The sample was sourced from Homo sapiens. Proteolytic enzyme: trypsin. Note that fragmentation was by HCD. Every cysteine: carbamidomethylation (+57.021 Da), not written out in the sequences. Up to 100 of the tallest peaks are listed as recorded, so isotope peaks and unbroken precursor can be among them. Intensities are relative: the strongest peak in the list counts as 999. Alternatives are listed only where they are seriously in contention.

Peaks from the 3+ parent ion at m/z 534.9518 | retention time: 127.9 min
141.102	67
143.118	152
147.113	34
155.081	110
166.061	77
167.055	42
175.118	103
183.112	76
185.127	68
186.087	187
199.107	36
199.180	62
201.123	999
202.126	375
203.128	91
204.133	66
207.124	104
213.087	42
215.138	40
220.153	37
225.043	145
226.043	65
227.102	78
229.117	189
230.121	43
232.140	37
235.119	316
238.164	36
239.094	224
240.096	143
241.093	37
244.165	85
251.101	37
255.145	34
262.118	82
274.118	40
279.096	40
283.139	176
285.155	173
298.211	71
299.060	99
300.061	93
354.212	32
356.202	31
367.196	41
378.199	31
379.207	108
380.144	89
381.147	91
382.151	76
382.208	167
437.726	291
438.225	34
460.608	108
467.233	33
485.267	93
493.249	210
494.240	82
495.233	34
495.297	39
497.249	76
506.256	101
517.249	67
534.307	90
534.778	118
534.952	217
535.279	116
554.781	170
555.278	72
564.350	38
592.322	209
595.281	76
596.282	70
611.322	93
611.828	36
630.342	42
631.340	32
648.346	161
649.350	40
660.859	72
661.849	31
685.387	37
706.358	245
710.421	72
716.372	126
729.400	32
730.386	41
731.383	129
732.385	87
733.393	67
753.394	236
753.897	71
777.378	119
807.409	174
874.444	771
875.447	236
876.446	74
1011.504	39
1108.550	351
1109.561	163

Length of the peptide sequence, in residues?
14 amino acid residues.

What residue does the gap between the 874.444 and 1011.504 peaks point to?
Peak-to-peak difference 137.060; matches histidine (H), residue mass 137.059.

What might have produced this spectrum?
* PGQVLPHPELCTVR | 0.99

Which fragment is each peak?
155.081 b(2); 175.118 y(1); 255.145 a(3); 283.139 b(3); 285.155 int(GQV); 354.212 a(4); 356.202 b(7)-H2O++; 382.208 b(4); 437.726 y(7)++; 438.225 y(7)++ isotope; 495.297 b(5); 497.249 y(8)-H2O++; 506.256 y(8)++; 517.249 y(4)-H2O; 534.952 parent+++; 554.781 y(9)++; 555.278 y(9)++ isotope; 611.322 y(10)++; 611.828 y(10)++ isotope; 630.342 y(5)-H2O; 631.340 y(5)-H2O isotope; 648.346 y(5); 649.350 y(5) isotope; 660.859 y(11)++; 706.358 b(13)-NH3++; 716.372 y(12)-NH3++; 729.400 b(7); 753.394 y(13)++; 753.897 y(13)++ isotope; 777.378 y(6); 874.444 y(7); 875.447 y(7) isotope; 876.446 y(7) 2nd isotope; 1011.504 y(8); 1108.550 y(9); 1109.561 y(9) isotope

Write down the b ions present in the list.
b2, b3, b4, b5 and b7.